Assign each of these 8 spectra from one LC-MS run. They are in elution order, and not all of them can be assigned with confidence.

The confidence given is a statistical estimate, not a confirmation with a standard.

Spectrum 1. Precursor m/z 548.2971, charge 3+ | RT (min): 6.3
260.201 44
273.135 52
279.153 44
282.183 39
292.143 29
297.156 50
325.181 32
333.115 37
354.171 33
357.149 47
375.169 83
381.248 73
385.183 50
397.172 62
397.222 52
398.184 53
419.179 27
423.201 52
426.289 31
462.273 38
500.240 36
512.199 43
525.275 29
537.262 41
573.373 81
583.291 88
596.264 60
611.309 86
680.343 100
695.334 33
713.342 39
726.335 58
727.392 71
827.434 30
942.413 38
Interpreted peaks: no assignments
Peptide matches: unassigned

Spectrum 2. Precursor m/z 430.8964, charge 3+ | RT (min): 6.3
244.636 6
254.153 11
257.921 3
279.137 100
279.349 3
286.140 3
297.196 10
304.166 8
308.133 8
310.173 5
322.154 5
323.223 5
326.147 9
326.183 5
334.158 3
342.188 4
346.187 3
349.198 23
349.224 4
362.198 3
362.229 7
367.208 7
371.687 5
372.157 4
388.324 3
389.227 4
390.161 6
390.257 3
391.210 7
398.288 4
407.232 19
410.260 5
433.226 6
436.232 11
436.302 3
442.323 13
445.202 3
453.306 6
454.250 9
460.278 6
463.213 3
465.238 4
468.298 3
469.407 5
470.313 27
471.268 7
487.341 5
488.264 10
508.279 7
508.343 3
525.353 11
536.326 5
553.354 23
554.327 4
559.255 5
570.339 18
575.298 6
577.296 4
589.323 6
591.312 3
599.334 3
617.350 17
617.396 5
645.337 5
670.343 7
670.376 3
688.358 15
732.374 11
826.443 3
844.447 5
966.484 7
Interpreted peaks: no assignments
Peptide matches: unassigned

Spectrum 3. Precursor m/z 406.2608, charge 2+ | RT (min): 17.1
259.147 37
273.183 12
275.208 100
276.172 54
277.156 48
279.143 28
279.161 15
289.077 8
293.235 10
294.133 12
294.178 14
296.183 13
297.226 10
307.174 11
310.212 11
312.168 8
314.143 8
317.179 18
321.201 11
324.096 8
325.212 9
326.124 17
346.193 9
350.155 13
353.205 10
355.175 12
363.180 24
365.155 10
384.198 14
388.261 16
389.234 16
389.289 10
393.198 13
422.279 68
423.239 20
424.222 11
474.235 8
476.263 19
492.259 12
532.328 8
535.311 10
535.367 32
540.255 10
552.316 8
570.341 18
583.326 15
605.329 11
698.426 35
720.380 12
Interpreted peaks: no assignments
Peptide matches: unknown

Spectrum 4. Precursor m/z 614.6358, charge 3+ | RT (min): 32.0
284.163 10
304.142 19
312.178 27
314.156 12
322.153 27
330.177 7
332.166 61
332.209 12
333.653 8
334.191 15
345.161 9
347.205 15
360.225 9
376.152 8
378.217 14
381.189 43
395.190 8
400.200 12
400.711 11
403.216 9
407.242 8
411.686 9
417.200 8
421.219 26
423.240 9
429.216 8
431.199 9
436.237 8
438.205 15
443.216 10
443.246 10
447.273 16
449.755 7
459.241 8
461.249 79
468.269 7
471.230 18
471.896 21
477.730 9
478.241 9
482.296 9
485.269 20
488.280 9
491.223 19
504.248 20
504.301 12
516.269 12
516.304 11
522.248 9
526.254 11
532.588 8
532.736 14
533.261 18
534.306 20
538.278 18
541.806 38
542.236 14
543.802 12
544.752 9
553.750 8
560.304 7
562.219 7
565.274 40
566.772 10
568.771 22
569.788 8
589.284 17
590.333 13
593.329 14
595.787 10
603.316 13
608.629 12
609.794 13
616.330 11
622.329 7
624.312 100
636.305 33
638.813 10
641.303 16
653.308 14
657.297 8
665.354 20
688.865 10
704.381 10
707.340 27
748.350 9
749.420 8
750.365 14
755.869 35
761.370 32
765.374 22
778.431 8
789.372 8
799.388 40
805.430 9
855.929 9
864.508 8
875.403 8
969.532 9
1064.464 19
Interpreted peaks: y3 +TAR at 347.21, y4 +N at 461.25, y5 +Y at 624.31, y6 +H at 761.37, y6++ at 381.19, y9 +GMD at 1064.46, y9++ at 532.74, y10++ +L at 589.28, y11++ +V at 638.81, y12++ +H at 707.34, y13++ +P at 755.87, y13+++ at 504.25, y14++ +S at 799.39, y14+++ at 533.26, y15++ +L at 855.93, b3 +MLS at 332.17, b4 +P at 429.22, b6 +HV at 665.35, b7 +L at 778.43, b11++ at 609.79, b13++ +YN at 748.35, y3-NH3 at 330.18, y5-NH3++ at 304.14, b3-H2O at 314.16, p-H2O+++ at 608.63, internal SPH at 322.15, internal PHV at 334.19, internal HVLG at 407.24, internal SPHV at 421.22, internal PHVL at 447.27
Peptide matches:
1. MLSPHVLGMDHYNTAR (99%)

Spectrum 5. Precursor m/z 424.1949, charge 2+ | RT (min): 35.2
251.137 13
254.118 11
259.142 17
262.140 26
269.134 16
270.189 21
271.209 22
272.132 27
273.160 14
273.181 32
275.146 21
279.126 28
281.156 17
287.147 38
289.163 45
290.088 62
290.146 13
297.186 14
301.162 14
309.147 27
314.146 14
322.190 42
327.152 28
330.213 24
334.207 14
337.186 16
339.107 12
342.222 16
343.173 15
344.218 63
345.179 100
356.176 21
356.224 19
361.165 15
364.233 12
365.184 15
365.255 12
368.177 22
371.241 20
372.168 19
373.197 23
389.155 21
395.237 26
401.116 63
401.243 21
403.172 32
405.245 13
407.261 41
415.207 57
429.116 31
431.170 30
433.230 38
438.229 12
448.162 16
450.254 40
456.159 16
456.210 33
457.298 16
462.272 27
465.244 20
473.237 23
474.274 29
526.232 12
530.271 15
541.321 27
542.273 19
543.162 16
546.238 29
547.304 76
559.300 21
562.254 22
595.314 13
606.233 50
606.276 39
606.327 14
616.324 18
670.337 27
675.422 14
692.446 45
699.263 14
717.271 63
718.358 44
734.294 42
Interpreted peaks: no assignments
Peptide matches: unassigned

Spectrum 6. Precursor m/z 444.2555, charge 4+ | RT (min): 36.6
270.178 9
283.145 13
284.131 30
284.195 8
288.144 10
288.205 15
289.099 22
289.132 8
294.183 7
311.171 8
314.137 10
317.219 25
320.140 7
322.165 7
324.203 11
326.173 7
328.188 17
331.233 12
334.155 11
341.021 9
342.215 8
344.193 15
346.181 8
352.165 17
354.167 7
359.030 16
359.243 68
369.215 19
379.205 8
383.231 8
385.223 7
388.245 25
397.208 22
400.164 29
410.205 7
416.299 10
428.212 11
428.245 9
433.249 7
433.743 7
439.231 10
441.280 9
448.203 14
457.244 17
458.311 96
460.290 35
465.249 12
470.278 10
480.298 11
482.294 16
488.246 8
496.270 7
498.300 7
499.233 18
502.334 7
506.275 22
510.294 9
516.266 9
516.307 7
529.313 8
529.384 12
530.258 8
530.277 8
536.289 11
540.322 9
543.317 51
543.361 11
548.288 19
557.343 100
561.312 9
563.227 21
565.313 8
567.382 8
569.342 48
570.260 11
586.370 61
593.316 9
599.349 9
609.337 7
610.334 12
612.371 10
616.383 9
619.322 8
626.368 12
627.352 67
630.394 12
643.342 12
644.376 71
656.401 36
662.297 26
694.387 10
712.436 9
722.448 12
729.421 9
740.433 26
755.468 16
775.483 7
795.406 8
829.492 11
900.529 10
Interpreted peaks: no assignments
Peptide matches: unassigned

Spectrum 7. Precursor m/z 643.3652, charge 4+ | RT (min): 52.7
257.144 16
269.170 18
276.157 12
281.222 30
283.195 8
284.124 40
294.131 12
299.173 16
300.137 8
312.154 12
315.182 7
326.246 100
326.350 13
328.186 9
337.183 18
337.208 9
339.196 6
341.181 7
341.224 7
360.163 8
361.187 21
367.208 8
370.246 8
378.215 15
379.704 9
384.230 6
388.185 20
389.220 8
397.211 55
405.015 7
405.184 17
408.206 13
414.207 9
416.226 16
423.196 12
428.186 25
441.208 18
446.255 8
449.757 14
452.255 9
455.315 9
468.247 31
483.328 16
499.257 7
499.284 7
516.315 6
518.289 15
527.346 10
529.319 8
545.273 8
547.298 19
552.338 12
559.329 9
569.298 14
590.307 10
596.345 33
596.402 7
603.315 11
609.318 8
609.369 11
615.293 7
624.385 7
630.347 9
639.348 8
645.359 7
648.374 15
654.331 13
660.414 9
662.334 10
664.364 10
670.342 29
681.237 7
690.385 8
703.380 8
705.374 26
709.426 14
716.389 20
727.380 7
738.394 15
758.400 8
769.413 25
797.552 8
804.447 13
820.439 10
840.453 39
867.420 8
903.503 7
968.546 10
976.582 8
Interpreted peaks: no assignments
Peptide matches: no reliable match

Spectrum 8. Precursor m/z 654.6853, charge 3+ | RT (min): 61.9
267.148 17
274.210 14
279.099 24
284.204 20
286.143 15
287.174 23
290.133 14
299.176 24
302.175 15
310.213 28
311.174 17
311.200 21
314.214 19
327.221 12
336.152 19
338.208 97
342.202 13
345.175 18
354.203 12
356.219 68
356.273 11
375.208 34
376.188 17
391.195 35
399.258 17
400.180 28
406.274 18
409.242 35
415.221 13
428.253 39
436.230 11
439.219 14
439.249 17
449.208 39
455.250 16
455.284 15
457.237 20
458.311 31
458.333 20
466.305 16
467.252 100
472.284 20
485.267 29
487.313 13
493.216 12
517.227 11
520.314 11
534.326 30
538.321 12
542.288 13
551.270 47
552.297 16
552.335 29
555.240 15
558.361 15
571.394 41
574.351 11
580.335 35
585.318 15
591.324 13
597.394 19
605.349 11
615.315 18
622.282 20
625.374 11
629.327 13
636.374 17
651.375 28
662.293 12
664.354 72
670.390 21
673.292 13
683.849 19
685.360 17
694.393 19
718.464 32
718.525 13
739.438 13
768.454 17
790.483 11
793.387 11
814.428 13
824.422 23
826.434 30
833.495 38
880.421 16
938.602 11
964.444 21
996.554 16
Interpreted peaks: y4 at 551.27, y5 +I at 664.35, y6 +E at 793.39, y7 +S at 880.42, b3 +ELL at 356.22, b4 +E at 485.27, b11++ at 585.32, b3-H2O at 338.21, b4-H2O at 467.25, b5-H2O at 580.34, b6-H2O at 651.38, b8-NH3++ at 455.25, internal AEKV at 428.25
Peptide matches:
1. ELLELAEKVGSEIC[Carbamidomethyl]MLK (90%)

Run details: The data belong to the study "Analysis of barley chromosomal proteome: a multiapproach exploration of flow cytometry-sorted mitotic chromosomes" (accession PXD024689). Sampled organism(s): Hordeum vulgare. Experimental condition: strain: Morex. For digestion, trypsin was used. MS used: maXis.